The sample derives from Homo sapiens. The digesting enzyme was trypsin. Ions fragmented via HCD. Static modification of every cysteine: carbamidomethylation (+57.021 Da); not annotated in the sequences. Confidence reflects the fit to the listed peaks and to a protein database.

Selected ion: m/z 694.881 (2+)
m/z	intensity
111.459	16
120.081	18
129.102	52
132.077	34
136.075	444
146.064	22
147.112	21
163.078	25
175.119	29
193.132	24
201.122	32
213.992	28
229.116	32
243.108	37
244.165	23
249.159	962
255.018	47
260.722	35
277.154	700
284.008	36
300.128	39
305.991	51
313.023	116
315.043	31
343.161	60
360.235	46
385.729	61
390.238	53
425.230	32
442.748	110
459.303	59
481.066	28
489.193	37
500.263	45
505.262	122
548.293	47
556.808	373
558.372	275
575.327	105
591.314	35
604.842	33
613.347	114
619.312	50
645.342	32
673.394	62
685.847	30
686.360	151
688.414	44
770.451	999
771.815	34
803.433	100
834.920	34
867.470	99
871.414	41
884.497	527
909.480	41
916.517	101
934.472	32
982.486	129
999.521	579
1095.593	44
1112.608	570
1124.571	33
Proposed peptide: YLLDNPDVVRGK [0.99]
Calculated mass: 1387.7460 Da
Share of listed intensity explained: 83%
From protein: Electron transfer flavoprotein beta subunit lysine methyltransferase (ETFBKMT, Q8IXQ9)
Location: 106-117
Protein's organism: Homo sapiens
Measured neutral mass: 1387.747 Da
Ion assignments: y1-H2O = 129.102; imm. Y = 136.075; y1 = 147.112; internal-LD-CO = 201.122; internal-LD = 229.116; a2 = 249.159; b2 = 277.154; internal-LDN = 343.161; y3 = 360.235; y7²⁺ = 385.729; b3 = 390.238; y8²⁺ = 442.748; y4 = 459.303; y9²⁺ = 500.263; b4 = 505.262; y10-NH3²⁺ = 548.293; y10²⁺ = 556.808; y5 = 558.372; a5 = 591.314; y11-NH3²⁺ = 604.842; y11²⁺ = 613.347; b5 = 619.312; y6 = 673.394; parent-NH3²⁺ = 686.360; y7 = 770.451; y8-NH3 = 867.470; y8 = 884.497; y9-NH3 = 982.486; y9 = 999.521; y10 = 1112.608